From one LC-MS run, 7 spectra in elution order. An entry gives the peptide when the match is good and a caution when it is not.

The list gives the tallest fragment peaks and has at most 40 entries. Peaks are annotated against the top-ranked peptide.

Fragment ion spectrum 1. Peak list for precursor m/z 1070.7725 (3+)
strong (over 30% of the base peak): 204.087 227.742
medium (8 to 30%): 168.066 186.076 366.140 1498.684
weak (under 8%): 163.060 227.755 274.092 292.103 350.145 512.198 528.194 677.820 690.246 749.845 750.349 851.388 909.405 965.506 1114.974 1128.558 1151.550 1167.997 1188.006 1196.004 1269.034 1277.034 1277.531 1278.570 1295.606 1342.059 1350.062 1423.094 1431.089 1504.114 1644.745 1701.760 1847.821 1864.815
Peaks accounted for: no assignments
Sequence: none found
Precursor neutral mass: 3209.296 Da

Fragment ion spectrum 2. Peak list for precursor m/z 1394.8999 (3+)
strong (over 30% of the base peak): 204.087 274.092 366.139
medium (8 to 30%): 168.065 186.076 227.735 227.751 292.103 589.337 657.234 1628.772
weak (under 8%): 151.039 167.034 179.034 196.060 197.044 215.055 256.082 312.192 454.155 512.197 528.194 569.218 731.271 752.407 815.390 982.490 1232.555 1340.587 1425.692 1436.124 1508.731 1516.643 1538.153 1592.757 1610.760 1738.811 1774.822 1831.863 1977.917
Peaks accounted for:
168.065 HexNAc-2H2O
186.076 HexNAc-H2O
204.087 HexNAc
274.092 NeuAc-H2O
292.103 NeuAc
312.192 internal PLT
366.139 HexHexNAc
512.197 HexHexNAcFuc
528.194 Hex2HexNAc
589.337 y5
657.234 HexHexNAcNeuAc
752.407 y6
982.490 y8
1425.692 Y0
1628.772 Y1
1774.822 Y1+Fuc
1831.863 Y2
1977.917 Y2+Fuc
Sequence: N[Glycan:HexNAc6Hex5Fuc1NeuAc2]ESLETYPLTMK - 90%
Monoisotopic mass: 4181.6748 Da
Precursor neutral mass: 4181.678 Da
Order not shown by the fragments: N1-L4, E5-T6, P8-K12

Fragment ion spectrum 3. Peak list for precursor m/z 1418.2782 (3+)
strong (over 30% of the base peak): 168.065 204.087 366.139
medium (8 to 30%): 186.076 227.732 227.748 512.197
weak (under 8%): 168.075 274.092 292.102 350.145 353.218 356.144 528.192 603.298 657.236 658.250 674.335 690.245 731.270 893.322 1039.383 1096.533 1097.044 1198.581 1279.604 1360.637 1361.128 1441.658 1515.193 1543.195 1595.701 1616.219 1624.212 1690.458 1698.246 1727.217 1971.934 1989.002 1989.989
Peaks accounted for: no assignments
Sequence: not identified
Precursor neutral mass: 4251.813 Da

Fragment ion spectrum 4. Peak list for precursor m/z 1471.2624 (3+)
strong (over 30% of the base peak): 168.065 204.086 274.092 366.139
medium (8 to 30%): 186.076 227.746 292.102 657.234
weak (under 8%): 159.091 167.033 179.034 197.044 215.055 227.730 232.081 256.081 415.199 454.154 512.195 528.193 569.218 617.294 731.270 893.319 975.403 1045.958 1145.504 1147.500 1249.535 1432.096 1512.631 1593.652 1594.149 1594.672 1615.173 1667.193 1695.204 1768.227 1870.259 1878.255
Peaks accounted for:
159.091 imm. W
168.065 HexNAc-2H2O
186.076 HexNAc-H2O
204.086 HexNAc
366.139 HexHexNAc
415.199 b3
512.195 HexHexNAcFuc
528.193 Hex2HexNAc
617.294 y5
975.403 y8
1045.958 Y0++
1145.504 y10
1147.500 Y1++
Sequence: LDWLGNC[Carbamidomethyl]SGLNDESYGYK plus an N-glycan near 2321 Da; its composition is open - 90%
Precursor neutral mass: 4410.765 Da

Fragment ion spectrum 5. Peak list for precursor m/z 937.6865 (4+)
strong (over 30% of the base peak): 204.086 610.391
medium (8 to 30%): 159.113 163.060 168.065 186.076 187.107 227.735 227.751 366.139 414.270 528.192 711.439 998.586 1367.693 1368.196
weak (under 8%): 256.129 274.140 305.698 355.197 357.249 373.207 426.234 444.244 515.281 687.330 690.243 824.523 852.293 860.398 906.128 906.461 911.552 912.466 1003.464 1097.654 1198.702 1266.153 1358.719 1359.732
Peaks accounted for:
159.113 a2
168.065 HexNAc-2H2O
186.076 HexNAc-H2O
187.107 b2
204.086 HexNAc
256.129 b3-H2O
274.140 b3
305.698 y6++
355.197 b4-H2O
357.249 y3
366.139 HexHexNAc
373.207 b4
414.270 y4
426.234 b5-H2O
444.244 b5
515.281 b6
528.192 Hex2HexNAc
610.391 y6
687.330 b8
711.439 y7
824.523 y8
911.552 y9
998.586 y10
1097.654 y11
1198.702 y12
1266.153 Y0++
1367.693 Y1++
1368.196 Y1++ 13C
Sequence: SVSVAAGDSATLN[Glycan:HexNAc2Hex5]C[Carbamidomethyl]TVSSLTPVGPIK - 90%
Monoisotopic mass: 3746.7177 Da
Precursor neutral mass: 3746.717 Da
Order not shown by the fragments: S1-V2, G7-D8, S9-C14, P21-V22, P24-K26

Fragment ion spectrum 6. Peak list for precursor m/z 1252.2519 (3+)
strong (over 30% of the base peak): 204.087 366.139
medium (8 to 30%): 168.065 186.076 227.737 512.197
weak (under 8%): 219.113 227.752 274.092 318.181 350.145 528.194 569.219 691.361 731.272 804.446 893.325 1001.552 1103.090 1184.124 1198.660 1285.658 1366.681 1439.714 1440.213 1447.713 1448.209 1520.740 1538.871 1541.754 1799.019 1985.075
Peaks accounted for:
168.065 HexNAc-2H2O
186.076 HexNAc-H2O
204.087 HexNAc
219.113 b2
318.181 b3
366.139 HexHexNAc
512.197 HexHexNAcFuc
528.194 Hex2HexNAc
1001.552 Y1++
1103.090 Y2++
1184.124 Y3++
1198.660 b11
1538.871 b14
1799.019 Y0
Sequence: FAVLANNNLQILNINK plus an N-glycan near 1956 Da; its composition is open - 90%
Precursor neutral mass: 3753.734 Da

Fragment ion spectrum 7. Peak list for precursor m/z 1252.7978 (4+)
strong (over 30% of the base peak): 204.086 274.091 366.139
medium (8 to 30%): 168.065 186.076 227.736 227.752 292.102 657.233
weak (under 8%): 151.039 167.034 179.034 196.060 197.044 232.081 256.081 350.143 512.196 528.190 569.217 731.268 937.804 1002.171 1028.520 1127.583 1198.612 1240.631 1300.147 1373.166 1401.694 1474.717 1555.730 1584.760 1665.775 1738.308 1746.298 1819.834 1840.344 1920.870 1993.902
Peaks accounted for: no assignments
Sequence: not identified
Precursor neutral mass: 5007.162 Da

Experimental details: The digestion used trypsin. Frag. method: HCD.